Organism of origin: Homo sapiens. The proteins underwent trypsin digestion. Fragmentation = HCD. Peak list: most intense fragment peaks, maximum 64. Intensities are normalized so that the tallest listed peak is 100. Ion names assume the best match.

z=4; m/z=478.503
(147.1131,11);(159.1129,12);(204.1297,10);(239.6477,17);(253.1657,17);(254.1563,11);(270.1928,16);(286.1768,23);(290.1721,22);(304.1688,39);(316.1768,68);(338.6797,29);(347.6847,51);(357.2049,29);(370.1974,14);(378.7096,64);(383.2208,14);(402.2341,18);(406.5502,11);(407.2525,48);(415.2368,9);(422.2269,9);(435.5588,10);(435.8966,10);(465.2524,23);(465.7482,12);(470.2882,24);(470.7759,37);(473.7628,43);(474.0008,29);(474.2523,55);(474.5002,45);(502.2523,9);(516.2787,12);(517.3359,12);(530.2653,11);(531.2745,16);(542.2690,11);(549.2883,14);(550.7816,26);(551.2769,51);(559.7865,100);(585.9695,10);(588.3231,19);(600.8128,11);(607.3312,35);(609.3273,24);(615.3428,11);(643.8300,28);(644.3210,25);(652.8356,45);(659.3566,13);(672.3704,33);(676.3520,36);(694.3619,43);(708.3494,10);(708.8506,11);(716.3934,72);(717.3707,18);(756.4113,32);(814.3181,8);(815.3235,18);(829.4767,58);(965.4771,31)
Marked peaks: 204.1297 = b3++, 239.6477 = b4++, 253.1657 = b2-NH3, 254.1563 = y6+++, 270.1928 = b2, 304.1688 = b5++, 316.1768 = y8+++, 338.6797 = b6-H2O++, 347.6847 = b6++, 406.5502 = y11+++, 407.2525 = b3, 435.5588 = y12+++, 435.8966 = y12+++ isotope, 465.2524 = y8-NH3++, 473.7628 = y8++, 474.0008 = parent-H2O++++, 474.2523 = parent-NH3++++, 474.5002 = parent-NH3++++ isotope, 502.2523 = y14+++, 531.2745 = y9++, 550.7816 = y10-H2O++, 551.2769 = y10-NH3++, 559.7865 = y10++, 600.8128 = y11-NH3++, 607.3312 = b5, 609.3273 = y11++, 643.8300 = y12-H2O++, 644.3210 = y12-NH3++, 652.8356 = y12++, 676.3520 = b6-H2O, 694.3619 = b6, 708.3494 = y13-H2O++, 708.8506 = y13-NH3++, 965.4771 = b9
Proposed peptides:
- LRHAESVGDGERVSRSR | 0.99
Molecular formula: C76H131N31O27 | Intensity explained: 61% | Bond coverage: 9 of 16 | Protein match: Alpha-2-macroglobulin receptor-associated protein (LRPAP1, P30533) | Location: 305-321 | Neutral mass: 1909.983 Da